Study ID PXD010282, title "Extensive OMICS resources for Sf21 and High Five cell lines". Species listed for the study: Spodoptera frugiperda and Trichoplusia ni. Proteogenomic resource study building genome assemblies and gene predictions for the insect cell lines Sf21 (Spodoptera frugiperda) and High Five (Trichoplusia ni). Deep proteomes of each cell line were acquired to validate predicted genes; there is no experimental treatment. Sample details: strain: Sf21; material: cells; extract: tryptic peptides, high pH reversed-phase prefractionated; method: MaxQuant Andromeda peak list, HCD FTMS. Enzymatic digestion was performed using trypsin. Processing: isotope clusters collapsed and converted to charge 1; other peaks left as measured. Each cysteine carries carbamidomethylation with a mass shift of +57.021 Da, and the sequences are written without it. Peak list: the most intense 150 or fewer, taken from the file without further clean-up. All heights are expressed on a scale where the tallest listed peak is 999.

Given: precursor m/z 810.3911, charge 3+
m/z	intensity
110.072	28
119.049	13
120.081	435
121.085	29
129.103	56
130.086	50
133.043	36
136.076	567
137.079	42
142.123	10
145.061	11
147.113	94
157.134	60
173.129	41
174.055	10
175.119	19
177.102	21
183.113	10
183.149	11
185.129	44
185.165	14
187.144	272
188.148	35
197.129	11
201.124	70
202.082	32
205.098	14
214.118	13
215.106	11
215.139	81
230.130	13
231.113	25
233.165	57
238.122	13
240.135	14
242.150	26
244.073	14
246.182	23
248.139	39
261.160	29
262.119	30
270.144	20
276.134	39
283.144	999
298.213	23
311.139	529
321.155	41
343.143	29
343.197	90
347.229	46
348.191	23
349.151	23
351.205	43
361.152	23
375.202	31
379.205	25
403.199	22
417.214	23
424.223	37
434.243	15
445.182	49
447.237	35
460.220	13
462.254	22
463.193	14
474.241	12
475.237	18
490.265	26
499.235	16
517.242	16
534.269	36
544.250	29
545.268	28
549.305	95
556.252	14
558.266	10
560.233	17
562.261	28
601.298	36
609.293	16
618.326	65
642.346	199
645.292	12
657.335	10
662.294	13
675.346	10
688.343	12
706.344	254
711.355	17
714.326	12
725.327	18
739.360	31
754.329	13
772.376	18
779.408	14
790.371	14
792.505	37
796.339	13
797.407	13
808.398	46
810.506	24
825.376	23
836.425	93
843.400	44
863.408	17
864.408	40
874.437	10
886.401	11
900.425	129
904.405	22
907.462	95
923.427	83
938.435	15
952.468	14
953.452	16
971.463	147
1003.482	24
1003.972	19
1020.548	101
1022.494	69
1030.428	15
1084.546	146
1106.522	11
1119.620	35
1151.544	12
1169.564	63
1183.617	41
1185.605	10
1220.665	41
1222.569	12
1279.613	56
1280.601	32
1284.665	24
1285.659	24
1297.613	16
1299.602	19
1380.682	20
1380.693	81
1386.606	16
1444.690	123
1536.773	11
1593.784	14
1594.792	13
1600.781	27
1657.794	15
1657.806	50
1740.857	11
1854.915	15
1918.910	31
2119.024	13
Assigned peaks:
147.113 y1
246.182 y2
347.229 y3
462.254 y4
609.293 y5
706.344 y6
843.400 y7
900.425 y8
971.463 y9
1084.546 y10
1183.617 y11
1284.665 y12
1444.690 y13
1600.781 y15
1657.806 y16
1918.910 y19
1003.482 y20²⁺
2119.024 y21
311.139 b2
424.223 b3
886.401 b9
129.103 y1-H2O
130.086 y1-NH3
642.346 y6-CH4SO
779.408 y7-CH4SO
836.425 y8-CH4SO
907.462 y9-CH4SO
953.452 y9-H2O
1020.548 y10-CH4SO
534.269 y10-NH3²⁺
1119.620 y11-CH4SO
1220.665 y12-CH4SO
1380.693 y13-CH4SO
1854.915 y19-CH4SO
283.144 a2
145.061 int SG
157.134 int LA-CO
173.129 int LS-CO
177.102 int GF-CO
183.113 int LS-H2O
185.129 int LA
201.124 int LS
202.082 int SGG
205.098 int GF
214.118 int GGV
233.165 int FL-CO
242.150 int LAG
261.160 int FL
262.119 int GGF
343.143 int VCT-H2O
348.191 int FLS
349.151 int SGGF
361.152 int VCT
460.220 int VCTV
474.241 int CTVL
110.072 imm H
120.081 imm F
133.043 imm C(cam)
136.076 imm Y
121.085 imm F+i
137.079 imm Y+i
1285.659 y12+i
Sequences that fit:
  YFLSGGFGGVCTVLAGHPM[+15.9949]DTVK, confident
Monoisotopic mass: 2428.1555 Da | Intensity explained: 69% | Precursor neutral mass: 2428.151 Da | Order taken from the database: Y1-F2, G5-F7